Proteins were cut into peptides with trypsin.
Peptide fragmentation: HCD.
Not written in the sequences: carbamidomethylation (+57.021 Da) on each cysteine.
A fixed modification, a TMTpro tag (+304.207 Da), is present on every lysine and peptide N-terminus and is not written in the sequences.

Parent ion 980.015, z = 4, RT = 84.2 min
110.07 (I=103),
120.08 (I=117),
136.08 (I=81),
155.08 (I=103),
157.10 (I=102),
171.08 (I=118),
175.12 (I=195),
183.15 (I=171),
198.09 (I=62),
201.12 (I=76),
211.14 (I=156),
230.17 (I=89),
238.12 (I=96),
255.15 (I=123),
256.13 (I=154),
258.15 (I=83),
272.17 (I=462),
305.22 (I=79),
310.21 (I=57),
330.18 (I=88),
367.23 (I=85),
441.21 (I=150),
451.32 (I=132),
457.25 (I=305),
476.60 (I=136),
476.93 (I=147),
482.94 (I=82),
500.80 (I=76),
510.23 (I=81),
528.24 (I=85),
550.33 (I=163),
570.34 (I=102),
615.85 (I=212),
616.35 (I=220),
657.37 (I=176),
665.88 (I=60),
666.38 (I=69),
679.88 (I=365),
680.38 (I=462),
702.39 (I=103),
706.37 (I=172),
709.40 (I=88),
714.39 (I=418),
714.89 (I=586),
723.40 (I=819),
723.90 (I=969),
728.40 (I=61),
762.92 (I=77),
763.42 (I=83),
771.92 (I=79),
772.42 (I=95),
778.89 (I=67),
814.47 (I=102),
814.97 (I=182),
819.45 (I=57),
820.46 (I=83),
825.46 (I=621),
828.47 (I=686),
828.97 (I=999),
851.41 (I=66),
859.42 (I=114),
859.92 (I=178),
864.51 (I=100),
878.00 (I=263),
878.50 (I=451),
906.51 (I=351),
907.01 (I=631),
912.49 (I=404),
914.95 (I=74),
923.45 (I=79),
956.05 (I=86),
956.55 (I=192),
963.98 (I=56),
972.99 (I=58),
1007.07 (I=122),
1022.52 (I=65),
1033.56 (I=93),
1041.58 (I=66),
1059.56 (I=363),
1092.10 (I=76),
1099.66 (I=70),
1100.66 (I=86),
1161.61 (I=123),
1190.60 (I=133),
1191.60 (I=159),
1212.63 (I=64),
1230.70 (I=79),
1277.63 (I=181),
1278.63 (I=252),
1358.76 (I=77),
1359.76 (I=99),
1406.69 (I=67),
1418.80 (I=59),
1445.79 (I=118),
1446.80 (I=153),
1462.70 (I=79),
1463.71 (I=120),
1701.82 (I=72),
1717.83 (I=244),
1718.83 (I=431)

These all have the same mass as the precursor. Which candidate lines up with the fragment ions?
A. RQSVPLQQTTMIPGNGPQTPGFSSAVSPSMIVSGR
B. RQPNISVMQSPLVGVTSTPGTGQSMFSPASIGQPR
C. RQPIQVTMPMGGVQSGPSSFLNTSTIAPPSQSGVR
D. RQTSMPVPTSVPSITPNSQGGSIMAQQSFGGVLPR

Chosen: B (RQPNISVMQSPLVGVTSTPGTGQSMFSPASIGQPR).

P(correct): 0.99
Peak labels: 175.12 (y1), 272.17 (y2), 457.25 (y4), 570.34 (y5), 657.37 (y6), 728.40 (y7), 825.46 (y8), 912.49 (y9), 1059.56 (y10), 1190.60 (y11), 1277.63 (y12), 1462.70 (y14), 1717.83 (y17), 859.42 (y17(2+)), 500.80 (b6(2+)), 1099.66 (b7), 550.33 (b7(2+)), 1230.70 (b8), 615.85 (b8(2+)), 1358.76 (b9), 679.88 (b9(2+)), 1445.79 (b10), 723.40 (b10(2+)), 771.92 (b11(2+)), 828.47 (b12(2+)), 878.00 (b13(2+)), 906.51 (b14(2+)), 956.05 (b15(2+)), 255.15 (y2-17), 714.39 (b10-18(2+)), 762.92 (b11-18(2+)), 819.45 (b12-18(2+)), 1041.58 (b17-17(2+)), 1092.10 (b18-17(2+)), 155.08 (internal-PG), 157.10 (internal-VG), 183.15 (internal-PL-28), 201.12 (internal-IS), 211.14 (internal-PL), 238.12 (internal-TPG-18), 256.13 (internal-TPG), 258.15 (internal-GVT), 310.21 (internal-PLV), 367.23 (internal-PLVG), 441.21 (internal-PGTGQ), 528.24 (internal-PGTGQS), 120.08 (Imm-F), 305.22 (tag ion), 616.35 (b8(2+) iso1), 680.38 (b9(2+) iso1), 714.89 (b10-18(2+) iso1), 723.90 (b10(2+) iso1), 763.42 (b11-18(2+) iso1), 772.42 (b11(2+) iso1), 828.97 (b12(2+) iso1), 859.92 (y17(2+) iso1), 878.50 (b13(2+) iso1), 907.01 (b14(2+) iso1), 956.55 (b15(2+) iso1), 1100.66 (b7 iso1), 1191.60 (y11 iso1), 1278.63 (y12 iso1), 1359.76 (b9 iso1), 1446.80 (b10 iso1), 1463.71 (y14 iso1), 1718.83 (y17 iso1)